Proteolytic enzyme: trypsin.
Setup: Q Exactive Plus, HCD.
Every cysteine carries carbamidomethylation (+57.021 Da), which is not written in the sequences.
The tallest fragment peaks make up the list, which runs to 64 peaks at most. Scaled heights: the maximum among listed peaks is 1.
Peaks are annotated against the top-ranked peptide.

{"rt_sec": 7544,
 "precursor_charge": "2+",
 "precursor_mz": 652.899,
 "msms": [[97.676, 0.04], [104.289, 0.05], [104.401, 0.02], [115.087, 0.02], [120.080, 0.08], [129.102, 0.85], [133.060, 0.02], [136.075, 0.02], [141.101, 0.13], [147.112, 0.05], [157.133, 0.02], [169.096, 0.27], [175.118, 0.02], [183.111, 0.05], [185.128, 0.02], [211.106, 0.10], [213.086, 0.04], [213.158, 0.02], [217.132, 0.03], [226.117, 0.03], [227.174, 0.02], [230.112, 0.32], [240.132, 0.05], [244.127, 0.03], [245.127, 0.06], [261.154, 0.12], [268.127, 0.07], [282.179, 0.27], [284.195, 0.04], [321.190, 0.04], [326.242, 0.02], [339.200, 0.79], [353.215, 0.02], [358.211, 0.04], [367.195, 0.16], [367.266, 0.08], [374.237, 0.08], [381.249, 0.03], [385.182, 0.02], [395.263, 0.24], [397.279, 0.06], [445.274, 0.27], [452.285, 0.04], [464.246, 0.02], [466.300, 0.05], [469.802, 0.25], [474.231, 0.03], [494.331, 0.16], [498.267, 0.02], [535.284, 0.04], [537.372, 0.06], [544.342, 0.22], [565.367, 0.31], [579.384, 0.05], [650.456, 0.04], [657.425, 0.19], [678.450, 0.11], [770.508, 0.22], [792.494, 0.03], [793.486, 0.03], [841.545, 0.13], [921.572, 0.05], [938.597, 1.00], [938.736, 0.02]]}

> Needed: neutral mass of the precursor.
The neutral mass is 1303.783 Da, from (m/z − 1.00728) × 2.

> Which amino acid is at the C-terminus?
Lysine, symbol K.

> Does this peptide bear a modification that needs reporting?
Yes. Modification entry: cyclisation to pyroglutamate on the N-terminus.

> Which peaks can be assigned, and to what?
147.112 -> y1 +K, 261.154 -> y2 +N, 374.237 -> y3 +L, 445.274 -> y4 +A, 544.342 -> y5 +V, 657.425 -> y6 +L, 770.508 -> y7 +L, 841.545 -> y8 +A, 938.597 -> y9 +P, 469.802 -> y9 2+, 211.106 -> b2 +(-17.03)-QV, 268.127 -> b3 +G, 367.195 -> b4 +V, 464.246 -> b5 +P, 535.284 -> b6 +A, 129.102 -> y1-H2O, 244.127 -> y2-NH3, 921.572 -> y9-NH3, 183.111 -> a2, 240.132 -> a3, 339.200 -> a4, 282.179 -> int PAL, 284.195 -> int LVA, 326.242 -> int LLV, 353.215 -> int VGVP, 381.249 -> int VPAL, 395.263 -> int PALL, 397.279 -> int ALLV, 494.331 -> int PALLV, 565.367 -> int PALLVA

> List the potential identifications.
(-17.03)-QVGVPALLVALNK (secure, 99%)